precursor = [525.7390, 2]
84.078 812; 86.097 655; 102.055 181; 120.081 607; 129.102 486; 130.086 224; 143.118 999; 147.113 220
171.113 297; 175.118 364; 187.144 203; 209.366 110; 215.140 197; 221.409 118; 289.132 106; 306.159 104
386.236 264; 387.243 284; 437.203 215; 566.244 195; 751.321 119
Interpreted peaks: 175.118 y1 +R, 306.159 y2 +M, 437.203 y3 +M, 566.244 y4 +E, 751.321 y6 +NA, 171.113 b2 +GL, 289.132 y2-NH3, 143.118 a2, 86.097 L/I immonium, 102.055 E immonium
Candidate peptides:
- GLENAEMMR: firm, 99%
Mass error: +0.0 ppm | Cleavages seen: 6 of 8 | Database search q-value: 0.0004 | Precursor neutral mass: 1049.463 Da

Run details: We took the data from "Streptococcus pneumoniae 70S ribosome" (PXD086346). Sample source (organism): Streptococcus pneumoniae TIGR4. The study checks for ribosomal protein bL27 and its N-terminal processing in purified 70S ribosomes of Streptococcus pneumoniae. Ribosomes from wild-type TIGR4 are compared with those from a TIGR4 mutant lacking the Prp protease, one run each. Conditions of this sample: strain: TIGR4; material: purified 70S ribosome; extract: in-gel trypsin digest, three gel slices. Protease: trypsin. The spectra were recorded on Q Exactive HF.